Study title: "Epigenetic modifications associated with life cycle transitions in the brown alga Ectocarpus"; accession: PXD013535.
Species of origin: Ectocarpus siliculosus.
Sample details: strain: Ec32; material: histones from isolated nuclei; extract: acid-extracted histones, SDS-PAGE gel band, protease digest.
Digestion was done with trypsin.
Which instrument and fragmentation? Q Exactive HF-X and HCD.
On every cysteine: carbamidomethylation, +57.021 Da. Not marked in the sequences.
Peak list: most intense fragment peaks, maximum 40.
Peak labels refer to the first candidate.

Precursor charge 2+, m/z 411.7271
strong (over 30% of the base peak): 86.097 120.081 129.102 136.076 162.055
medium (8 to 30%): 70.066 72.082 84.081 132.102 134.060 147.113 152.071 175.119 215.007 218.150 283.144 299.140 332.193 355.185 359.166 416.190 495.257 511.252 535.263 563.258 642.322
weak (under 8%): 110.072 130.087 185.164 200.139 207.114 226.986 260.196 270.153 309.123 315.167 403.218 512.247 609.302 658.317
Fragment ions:
y1 +I 132.102
y2 +K 260.196
b3 +RSN(+0.98) 359.166
b4 +G 416.190
b5 +F 563.258
a5 535.263
prec-NH3²⁺ 403.218
immonium K-NH3 84.081
immonium L/I 86.097
immonium F 120.081
Match: RSN(+0.98)GFKI, possible, 60%; else other, possible, 40%
Measured neutral mass: 821.440 Da